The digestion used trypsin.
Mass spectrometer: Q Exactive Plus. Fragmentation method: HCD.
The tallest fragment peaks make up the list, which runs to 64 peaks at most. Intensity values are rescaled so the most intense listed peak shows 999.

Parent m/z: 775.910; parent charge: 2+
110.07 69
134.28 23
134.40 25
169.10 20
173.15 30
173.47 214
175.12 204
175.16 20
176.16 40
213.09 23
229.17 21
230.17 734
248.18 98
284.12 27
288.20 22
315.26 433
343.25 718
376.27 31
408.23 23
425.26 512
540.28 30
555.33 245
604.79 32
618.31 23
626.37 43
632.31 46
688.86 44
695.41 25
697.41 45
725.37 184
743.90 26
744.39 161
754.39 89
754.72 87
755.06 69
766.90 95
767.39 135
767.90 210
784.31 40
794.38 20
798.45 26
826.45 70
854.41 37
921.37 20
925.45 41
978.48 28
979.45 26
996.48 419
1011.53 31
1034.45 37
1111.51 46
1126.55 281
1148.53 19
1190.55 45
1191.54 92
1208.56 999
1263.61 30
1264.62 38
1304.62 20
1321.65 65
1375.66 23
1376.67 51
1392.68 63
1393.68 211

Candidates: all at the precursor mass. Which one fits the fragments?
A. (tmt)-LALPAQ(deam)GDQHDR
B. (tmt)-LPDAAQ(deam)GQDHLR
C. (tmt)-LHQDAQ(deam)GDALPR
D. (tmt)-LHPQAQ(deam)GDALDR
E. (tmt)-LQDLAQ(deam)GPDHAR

B, that is, (tmt)-LPDAAQ(deam)GQDHLR.

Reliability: secure
Marked peaks:
y11	1208.56
intact tag	230.17
b1	343.25
y3	425.26
a1	315.26
y9	996.48
b9	1126.55
b3	555.33
prec-NH3^2 13C	767.90
y1	175.12
y6	725.37
prec-NH3^2	767.39
prec-H2O^2	766.90
y11-NH3	1191.54
b6	826.45
imm H	110.07
y10	1111.51
b10^2	632.31
y11-H2O	1190.55
b5	697.41
b11^2	688.86
b4	626.37
y8	925.45
b10 13C	1264.62
y7	854.41
y11^2	604.79
b8	1011.53
y4	540.28
b10	1263.61
y9-H2O	978.48
int PDA	284.12
a6	798.45
y9-NH3	979.45
int PD	213.09
y3-NH3	408.23
y2	288.20